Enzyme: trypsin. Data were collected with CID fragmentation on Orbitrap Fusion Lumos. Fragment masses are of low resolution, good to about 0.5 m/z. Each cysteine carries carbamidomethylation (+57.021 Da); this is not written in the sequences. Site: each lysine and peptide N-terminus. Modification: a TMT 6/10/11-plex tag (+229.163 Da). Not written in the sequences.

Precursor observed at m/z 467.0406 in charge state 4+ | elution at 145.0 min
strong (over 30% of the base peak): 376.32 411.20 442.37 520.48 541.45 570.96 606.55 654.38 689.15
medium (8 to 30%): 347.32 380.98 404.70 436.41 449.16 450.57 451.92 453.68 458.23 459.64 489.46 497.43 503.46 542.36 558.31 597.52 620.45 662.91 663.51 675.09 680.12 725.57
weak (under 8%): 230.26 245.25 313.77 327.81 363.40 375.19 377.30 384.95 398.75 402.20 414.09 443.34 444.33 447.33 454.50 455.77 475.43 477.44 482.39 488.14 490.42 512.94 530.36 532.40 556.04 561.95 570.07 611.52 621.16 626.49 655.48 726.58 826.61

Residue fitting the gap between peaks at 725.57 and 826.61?
The residue matching the gap of 101.04 is threonine (T), residue mass 101.05.

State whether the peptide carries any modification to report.
No modification to report.

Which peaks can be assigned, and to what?
606.55: y8++, 376.32: y1, 541.45: b3, 570.96: y7++, 442.37: b2, 520.48: y6++, 689.15: b10++, 620.45: b9++, 380.98: y7+++, 489.46: y2, 662.91: y9++, 451.92: y5++, 597.52: y8-H2O++, 404.70: y8+++ or b6-H2O++, 725.57: b5, 680.12: b10-H2O++, 347.32: y6+++, 542.36: b3 13C, 497.43: b11+++, 313.77: y3++, 245.25: y2++, 626.49: y3, 377.30: y1 13C, 443.34: b2 13C, 482.39: b7++, 490.42: y2 13C, 556.04: b8++, 826.61: b6, 726.58: b5 13C

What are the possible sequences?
{"VLVLATHFEHLK": "99%"}

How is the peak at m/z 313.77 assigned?
At m/z 313.77: y3++, corresponding to the last 3 residues (HLK), charge 2+.

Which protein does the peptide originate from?
Probable ATP-dependent RNA helicase DDX60-like (DDX60L, Q5H9U9), residues 223 to 234.